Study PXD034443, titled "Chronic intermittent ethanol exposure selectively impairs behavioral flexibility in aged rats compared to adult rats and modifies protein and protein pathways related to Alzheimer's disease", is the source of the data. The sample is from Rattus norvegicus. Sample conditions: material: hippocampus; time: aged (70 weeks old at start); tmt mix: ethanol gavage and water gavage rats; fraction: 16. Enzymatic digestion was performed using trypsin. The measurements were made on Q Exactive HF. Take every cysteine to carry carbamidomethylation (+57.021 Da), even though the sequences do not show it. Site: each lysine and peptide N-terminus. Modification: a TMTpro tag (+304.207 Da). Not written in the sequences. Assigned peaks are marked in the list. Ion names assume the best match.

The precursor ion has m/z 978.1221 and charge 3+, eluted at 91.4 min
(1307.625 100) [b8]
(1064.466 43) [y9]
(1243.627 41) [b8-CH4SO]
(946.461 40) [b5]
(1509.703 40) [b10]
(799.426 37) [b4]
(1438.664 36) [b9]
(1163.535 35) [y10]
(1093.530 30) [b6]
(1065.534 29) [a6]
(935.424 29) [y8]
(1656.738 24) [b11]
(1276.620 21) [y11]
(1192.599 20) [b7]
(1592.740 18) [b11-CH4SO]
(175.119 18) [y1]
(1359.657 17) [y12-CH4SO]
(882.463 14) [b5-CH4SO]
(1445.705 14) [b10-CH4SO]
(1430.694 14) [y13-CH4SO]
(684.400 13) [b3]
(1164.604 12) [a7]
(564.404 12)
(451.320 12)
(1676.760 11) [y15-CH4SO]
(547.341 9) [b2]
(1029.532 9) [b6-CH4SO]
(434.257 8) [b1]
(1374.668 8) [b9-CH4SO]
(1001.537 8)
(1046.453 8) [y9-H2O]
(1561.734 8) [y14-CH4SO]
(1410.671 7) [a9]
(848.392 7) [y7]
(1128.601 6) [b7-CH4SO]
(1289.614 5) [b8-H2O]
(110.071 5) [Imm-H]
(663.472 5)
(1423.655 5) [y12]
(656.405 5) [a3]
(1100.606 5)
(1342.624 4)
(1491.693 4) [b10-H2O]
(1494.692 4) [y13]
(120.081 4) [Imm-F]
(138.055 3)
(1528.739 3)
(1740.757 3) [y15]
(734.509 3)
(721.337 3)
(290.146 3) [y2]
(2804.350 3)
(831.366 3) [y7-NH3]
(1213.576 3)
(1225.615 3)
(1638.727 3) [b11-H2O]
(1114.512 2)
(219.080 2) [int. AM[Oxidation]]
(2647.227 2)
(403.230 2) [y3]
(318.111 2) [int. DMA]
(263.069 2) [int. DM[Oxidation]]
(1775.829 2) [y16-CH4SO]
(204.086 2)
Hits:
  ELHDM[Oxidation]FVDMAM[Oxidation]LVESQGEMIDR	0.99
Molecular formula: C117[13C]7H199N29[15N]2O42S4
Calculated monoisotopic mass: 2931.3447 Da
Precursor error: -0.1 ppm
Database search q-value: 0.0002
Taxon: Rattus norvegicus
Neutral mass: 2931.344 Da